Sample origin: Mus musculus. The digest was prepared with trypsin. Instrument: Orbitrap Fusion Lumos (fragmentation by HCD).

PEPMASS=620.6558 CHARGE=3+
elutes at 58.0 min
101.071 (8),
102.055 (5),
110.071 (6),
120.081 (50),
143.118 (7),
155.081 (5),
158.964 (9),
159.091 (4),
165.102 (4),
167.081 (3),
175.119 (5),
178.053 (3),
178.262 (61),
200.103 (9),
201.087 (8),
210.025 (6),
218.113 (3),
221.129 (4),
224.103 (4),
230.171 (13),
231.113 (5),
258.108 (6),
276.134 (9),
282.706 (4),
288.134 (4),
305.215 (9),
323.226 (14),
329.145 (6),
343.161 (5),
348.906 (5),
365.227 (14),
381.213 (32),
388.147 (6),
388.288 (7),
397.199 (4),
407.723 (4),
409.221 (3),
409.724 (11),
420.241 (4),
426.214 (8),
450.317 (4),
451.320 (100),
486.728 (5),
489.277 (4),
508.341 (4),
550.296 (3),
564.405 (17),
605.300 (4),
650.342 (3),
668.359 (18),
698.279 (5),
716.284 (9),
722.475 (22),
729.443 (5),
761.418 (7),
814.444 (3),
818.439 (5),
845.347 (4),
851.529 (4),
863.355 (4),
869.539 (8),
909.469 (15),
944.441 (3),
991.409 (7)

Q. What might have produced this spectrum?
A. AGAESDGQFQFTGIK[+304.2071] (near certain)

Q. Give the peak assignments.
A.
451.320  y1
564.405  y2
282.706  y2^2+
722.475  y4
869.539  y5
200.103  b3
329.145  b4
716.284  b8
863.355  b9
991.409  b10
851.529  y5-H2O
698.279  b8-H2O
845.347  b9-H2O
101.071  a2
201.087  AE internal
258.108  GAE internal
276.134  QF internal
388.147  SDGQ internal
102.055  imm E
120.081  imm F
305.215  whole tag

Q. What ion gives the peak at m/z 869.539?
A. Ion: y5. m/z: 869.539. Corresponds to the last 5 residues (FTGIK), charge 1+.

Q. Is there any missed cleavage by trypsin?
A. No.

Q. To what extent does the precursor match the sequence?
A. m/z (calc) = 620.6535; error = +3.8 ppm.

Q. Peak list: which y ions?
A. y1, y2, y4 and y5.